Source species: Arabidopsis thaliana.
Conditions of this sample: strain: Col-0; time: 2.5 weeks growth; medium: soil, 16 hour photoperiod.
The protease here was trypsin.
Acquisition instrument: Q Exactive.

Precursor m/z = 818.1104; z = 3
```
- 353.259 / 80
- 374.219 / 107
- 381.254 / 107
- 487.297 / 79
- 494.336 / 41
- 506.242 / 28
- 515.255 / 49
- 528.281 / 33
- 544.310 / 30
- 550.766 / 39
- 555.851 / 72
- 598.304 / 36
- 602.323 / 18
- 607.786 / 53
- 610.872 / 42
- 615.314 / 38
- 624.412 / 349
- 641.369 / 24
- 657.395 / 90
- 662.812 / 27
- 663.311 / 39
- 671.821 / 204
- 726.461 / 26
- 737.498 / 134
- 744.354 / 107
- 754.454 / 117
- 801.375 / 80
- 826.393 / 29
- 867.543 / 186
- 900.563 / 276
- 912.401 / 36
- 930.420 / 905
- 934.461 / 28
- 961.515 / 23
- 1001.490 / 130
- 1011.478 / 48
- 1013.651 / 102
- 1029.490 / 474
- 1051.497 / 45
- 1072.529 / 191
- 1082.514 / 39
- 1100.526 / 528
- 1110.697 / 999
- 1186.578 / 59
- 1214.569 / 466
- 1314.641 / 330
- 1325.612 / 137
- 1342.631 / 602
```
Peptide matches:
* LREESEGEVANQPLYLPGLIPK: 0.99
Modifications: none
Molecular formula: C110H178N28O35
Calculated mass: 2451.3009 Da
Precursor mass error: +3.4 ppm
Bonds covered: 13 of 21
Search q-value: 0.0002
Protein: Phytyl ester synthase 1, chloroplastic (PES1, Q9ZVN2)
Measured neutral mass: 2451.309 Da
Order not shown by the fragments: L1-E4, P17-K22
Peak identities:
```
- 353.259 / 80 = ?
- 374.219 / 107 = ?
- 381.254 / 107 = int. LPGL
- 487.297 / 79 = int. PLYL
- 494.336 / 41 = ?
- 506.242 / 28 = b(9)-18^2+
- 515.255 / 49 = b(9)^2+
- 528.281 / 33 = b(4)
- 544.310 / 30 = ?
- 550.766 / 39 = b(10)^2+
- 555.851 / 72 = y(10)^2+
- 598.304 / 36 = ?
- 602.323 / 18 = ?
- 607.786 / 53 = b(11)^2+
- 610.872 / 42 = ?
- 615.314 / 38 = b(5)
- 624.412 / 349 = y(6)
- 641.369 / 24 = int. PLYLPG
- 657.395 / 90 = ?
- 662.812 / 27 = b(12)-18^2+
- 663.311 / 39 = b(12)-17^2+
- 671.821 / 204 = b(12)^2+
- 726.461 / 26 = ?
- 737.498 / 134 = y(7)
- 744.354 / 107 = b(6)
- 754.454 / 117 = ?
- 801.375 / 80 = b(7)
- 826.393 / 29 = ?
- 867.543 / 186 = ?
- 900.563 / 276 = y(8)
- 912.401 / 36 = b(8)-18
- 930.420 / 905 = b(8)
- 934.461 / 28 = ?
- 961.515 / 23 = ?
- 1001.490 / 130 = a(9)
- 1011.478 / 48 = b(9)-18
- 1013.651 / 102 = y(9)
- 1029.490 / 474 = b(9)
- 1051.497 / 45 = ?
- 1072.529 / 191 = a(10)
- 1082.514 / 39 = b(10)-18
- 1100.526 / 528 = b(10)
- 1110.697 / 999 = y(10)
- 1186.578 / 59 = a(11)
- 1214.569 / 466 = b(11)
- 1314.641 / 330 = a(12)
- 1325.612 / 137 = b(12)-17
- 1342.631 / 602 = b(12)
```